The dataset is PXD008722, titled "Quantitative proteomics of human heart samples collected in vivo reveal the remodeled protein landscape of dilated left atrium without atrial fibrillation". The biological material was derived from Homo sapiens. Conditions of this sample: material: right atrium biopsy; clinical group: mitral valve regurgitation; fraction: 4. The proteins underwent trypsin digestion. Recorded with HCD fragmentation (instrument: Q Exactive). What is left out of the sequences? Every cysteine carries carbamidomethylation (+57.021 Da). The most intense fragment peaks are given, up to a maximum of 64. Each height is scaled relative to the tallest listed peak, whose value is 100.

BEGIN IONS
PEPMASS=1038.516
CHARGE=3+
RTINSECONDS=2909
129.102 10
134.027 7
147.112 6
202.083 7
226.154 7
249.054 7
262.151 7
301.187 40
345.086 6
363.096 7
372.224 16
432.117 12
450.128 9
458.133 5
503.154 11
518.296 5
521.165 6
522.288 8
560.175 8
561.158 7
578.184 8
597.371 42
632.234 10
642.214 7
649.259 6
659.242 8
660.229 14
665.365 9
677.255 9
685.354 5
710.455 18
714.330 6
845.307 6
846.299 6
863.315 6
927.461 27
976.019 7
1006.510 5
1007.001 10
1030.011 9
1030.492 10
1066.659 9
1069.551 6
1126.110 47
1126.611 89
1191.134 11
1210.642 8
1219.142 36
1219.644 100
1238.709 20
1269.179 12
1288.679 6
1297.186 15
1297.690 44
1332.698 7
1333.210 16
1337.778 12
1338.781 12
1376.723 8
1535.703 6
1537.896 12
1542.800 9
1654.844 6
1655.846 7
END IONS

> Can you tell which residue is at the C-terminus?
That is lysine (K).

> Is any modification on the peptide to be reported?
Reportable modification: yes; deamidation on N3.

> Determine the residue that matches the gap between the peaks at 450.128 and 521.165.
A difference of 71.037 is observed; it matches alanine (A), residue mass 71.037.

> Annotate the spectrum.
y1+ +K: 147.112
y3+ +PG: 301.187
y4+ +A: 372.224
y6+ +PK: 597.371
y7+ +I: 710.455
y10+ +KLD: 1066.659
y12+ +GD: 1238.709
y13+ +V: 1337.778
y15+ +TV: 1537.896
y22++: 1126.110
y24++ +GE: 1219.142
y26++ +GV: 1297.186
y27++ +A: 1332.698
b3+ +CSN[Deamidated]: 363.096
b4+ +S: 450.128
b5+ +A: 521.165
b6+ +G: 578.184
b7+ +V: 677.255
b9+ +GE: 863.315
y1-H2O+: 129.102
y26-NH3++: 1288.679
b3-H2O+: 345.086
b4-H2O+: 432.117
b5-H2O+: 503.154
b6-H2O+: 560.175
b6-NH3+: 561.158
b7-H2O+: 659.242
b7-NH3+: 660.229
b9-H2O+: 845.307
b9-NH3+: 846.299
a7+: 649.259
int PK: 226.154
y22++ 13C: 1126.611
y24++ 13C: 1219.644
y26++ 13C: 1297.690
y27++ 13C: 1333.210
y13+ 13C: 1338.781

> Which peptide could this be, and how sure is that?
CSN[Deamidated]SAGVGEPSEATEVTVVGDKLDIPKAPGK
How sure: high, 90%
Runners-up: n/a

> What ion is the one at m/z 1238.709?
The ion at m/z 1238.709 is y12+, corresponding to the last 12 residues (GDKLDIPKAPGK), charge 1+.

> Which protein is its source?
Myomesin-1 (MYOM1, P52179), residues 714 to 744.

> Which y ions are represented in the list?
y1, y3, y4, y6, y7, y10, y12, y13, y15, y22, y24, y26 and y27.